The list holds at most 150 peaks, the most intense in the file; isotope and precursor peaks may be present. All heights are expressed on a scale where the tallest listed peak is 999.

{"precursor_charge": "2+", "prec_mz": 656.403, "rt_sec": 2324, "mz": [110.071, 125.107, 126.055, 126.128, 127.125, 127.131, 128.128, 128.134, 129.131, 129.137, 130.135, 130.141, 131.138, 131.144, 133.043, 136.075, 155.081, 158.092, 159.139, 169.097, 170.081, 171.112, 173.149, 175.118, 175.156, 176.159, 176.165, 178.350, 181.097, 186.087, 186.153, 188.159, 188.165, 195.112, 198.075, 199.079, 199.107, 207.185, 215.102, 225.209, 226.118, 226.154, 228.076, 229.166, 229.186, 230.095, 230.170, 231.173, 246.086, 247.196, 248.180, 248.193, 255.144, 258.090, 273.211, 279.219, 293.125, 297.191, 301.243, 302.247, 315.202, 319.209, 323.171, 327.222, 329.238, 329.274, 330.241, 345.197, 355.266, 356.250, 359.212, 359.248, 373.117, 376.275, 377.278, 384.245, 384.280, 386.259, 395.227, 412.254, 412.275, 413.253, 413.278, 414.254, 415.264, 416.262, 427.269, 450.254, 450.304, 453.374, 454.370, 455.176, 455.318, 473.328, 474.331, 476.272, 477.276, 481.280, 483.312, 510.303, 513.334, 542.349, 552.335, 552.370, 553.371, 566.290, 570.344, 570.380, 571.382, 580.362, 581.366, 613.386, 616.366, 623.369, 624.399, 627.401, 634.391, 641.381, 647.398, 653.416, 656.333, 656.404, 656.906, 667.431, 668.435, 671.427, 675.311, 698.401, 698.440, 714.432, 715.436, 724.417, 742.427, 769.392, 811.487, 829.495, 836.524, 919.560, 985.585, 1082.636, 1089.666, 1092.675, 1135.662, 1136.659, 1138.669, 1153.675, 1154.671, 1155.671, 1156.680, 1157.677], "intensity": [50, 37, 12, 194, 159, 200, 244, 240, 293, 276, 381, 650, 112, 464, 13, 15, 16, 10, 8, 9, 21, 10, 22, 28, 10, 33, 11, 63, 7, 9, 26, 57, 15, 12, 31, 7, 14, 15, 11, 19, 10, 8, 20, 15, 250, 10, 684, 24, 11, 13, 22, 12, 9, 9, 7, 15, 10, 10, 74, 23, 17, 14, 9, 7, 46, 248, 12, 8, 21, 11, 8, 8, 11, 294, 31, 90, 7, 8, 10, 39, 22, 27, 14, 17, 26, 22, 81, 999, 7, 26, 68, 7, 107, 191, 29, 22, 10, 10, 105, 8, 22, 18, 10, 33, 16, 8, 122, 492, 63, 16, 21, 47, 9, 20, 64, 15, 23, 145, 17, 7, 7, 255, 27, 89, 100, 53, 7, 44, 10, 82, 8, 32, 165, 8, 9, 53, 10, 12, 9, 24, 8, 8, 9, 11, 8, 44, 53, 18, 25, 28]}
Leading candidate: (tmt)-PGVSATPPK(tmt) (secure, 99%)
Chemical formula: C54[13C]8H104N12[15N]2O16 | Calculated monoisotopic mass: 1310.7964 Da | Explained intensity: 64% | Bonds covered: 8 of 8 | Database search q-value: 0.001 | Source protein: Microtubule-associated protein 1S (MAP1S, Q66K74) | Residues: 936-944 | Taxon: Homo sapiens
Marked peaks: 230.170 = whole tag; 130.141 = tag reporter; 570.380 = y3; 131.144 = tag reporter; 130.135 = tag reporter; 376.275 = y1; 129.131 = tag reporter; 129.137 = tag reporter; 656.404 = precursor^2+; 128.128 = tag reporter; 128.134 = tag reporter; 127.131 = tag reporter; 126.128 = tag reporter; 473.328 = y2; 742.427 = b6; 127.125 = tag reporter; 641.381 = b5; 570.344 = b4; 131.138 = tag reporter; 455.318 = a3; 483.312 = b3; 384.245 = b2; 714.432 = a6; 571.382 = y3 isotope; 829.495 = y6; 671.427 = y4; 613.386 = a5; 552.370 = y3-H2O; 724.417 = b6-H2O; 377.278 = y1 isotope; 474.331 = y2 isotope; 656.906 = precursor^2+ isotope; 231.173 = whole tag isotope; 623.369 = b5-H2O; 542.349 = a4; 647.398 = precursor-H2O^2+; 553.371 = y3-H2O isotope; 356.250 = a2; 552.335 = b4-H2O; 811.487 = y6-H2O; 985.585 = y8; 359.248 = y1-NH3; 715.436 = a6 isotope; 653.416 = y4-H2O; 327.222 = b1

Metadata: The study covers Homo sapiens and Mus musculus. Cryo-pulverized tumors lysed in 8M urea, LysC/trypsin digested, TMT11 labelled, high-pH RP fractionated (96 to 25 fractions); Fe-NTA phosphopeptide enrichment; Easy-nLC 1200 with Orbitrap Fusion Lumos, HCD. The sample: material: patient-derived xenograft tumor; clinical group: ER-positive breast cancer; fraction: 05. The digesting enzyme was trypsin. Fragmentation type: HCD.